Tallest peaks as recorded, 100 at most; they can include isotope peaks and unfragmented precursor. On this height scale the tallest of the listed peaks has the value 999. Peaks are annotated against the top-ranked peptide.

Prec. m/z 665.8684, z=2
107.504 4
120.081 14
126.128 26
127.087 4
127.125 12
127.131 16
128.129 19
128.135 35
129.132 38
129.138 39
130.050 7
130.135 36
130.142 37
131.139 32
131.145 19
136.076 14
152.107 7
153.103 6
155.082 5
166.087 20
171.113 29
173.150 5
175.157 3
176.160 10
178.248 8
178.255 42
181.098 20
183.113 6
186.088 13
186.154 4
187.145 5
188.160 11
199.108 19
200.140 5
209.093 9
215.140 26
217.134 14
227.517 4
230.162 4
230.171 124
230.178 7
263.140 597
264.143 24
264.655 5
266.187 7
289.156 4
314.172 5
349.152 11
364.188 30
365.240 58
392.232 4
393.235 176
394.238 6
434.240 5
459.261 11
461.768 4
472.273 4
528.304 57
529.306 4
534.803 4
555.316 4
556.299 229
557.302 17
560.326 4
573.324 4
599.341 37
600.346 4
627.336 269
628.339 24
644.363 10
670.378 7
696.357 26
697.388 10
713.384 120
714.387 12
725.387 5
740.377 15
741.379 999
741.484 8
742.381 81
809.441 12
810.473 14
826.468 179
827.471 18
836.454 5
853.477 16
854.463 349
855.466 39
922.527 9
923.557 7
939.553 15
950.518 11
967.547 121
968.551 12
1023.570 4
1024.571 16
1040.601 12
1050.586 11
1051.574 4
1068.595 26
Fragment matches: 166.087 y1 | 263.140 y2 | 364.188 y3 | 393.235 b1 | 556.299 b2 | 627.336 b3 | 741.379 b4 | 854.463 b5 | 967.547 b6 | 1068.595 b7 | 459.261 y4-H2O | 836.454 b5-H2O | 950.518 b6-NH3 | 1050.586 b7-H2O | 1051.574 b7-NH3 | 365.240 a1 | 528.304 a2 | 599.341 a3 | 713.384 a4 | 826.468 a5 | 939.553 a6 | 1040.601 a7 | 171.113 int(TP-CO) | 181.098 int(TP-H2O) | 186.088 int(AN) | 187.145 int(LT-CO) | 199.108 int(TP) | 215.140 int(LT) | 349.152 int(YAN) | 120.081 imm(F) | 136.076 imm(Y) | 230.171 intact tag | 126.128 tag reporter | 127.125 tag reporter | 127.131 tag reporter | 128.129 tag reporter | 128.135 tag reporter | 129.132 tag reporter | 129.138 tag reporter | 130.135 tag reporter | 130.142 tag reporter | 131.139 tag reporter | 131.145 tag reporter | 264.143 y2 isotope | 394.238 b1 isotope | 529.306 a2 isotope | 557.302 b2 isotope | 600.346 a3 isotope | 628.339 b3 isotope | 714.387 a4 isotope | 742.381 b4 isotope | 827.471 a5 isotope | 855.466 b5 isotope | 968.551 b6 isotope
Sequence: (tmt)-YYANILTPF [99%]
Theoretical neutral mass: 1329.7172 Da; Precursor error: +3.8 ppm; Backbone bonds with an ion: 8 of 8; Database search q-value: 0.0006; Protein match: Beta-lactamase domain protein (Dhaf_1187, B8G130); Species: Desulfitobacterium hafniense; Precursor neutral mass: 1329.722 Da; Peptide ends: one end was not made by the enzyme; Order not shown by the fragments: none

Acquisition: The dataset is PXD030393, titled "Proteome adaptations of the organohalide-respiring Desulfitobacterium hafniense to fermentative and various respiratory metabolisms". The specimen is from Desulfitobacterium hafniense DCB-2. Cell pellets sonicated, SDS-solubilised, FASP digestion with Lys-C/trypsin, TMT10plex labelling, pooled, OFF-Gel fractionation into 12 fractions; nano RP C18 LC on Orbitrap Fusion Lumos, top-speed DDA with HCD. The sample: strain: DCB-2; material: cells; extract: OFF-Gel peptide fraction; fraction: 02. Peptides were produced with trypsin as the protease. Instrument: Orbitrap Fusion Lumos, HCD.